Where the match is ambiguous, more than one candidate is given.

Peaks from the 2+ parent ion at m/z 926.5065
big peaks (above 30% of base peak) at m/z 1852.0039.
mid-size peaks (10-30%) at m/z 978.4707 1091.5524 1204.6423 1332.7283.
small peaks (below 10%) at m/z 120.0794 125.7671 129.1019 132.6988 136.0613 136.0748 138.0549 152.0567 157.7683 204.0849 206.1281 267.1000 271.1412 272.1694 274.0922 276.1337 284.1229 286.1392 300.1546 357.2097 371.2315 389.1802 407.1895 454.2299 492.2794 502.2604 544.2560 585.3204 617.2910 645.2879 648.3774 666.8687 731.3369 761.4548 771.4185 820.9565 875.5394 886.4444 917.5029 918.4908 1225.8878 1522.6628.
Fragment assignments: -
Top hit: no peptide assigned
Precursor neutral mass: 1850.998 Da

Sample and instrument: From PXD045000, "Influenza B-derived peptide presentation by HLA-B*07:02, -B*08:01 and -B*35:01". The origin of the sample is Homo sapiens. The sample: strain: C1R.B*35:01; material: B-lymphoblastoid cells; genotype: transfected with HLA-B*35:01; treatment: uninfected; extract: HLA class I peptides immunopurified with W6/32 antibody; fraction: pool 4. Peptides analyzed as is, no protease digest. The spectra were recorded on Q Exactive.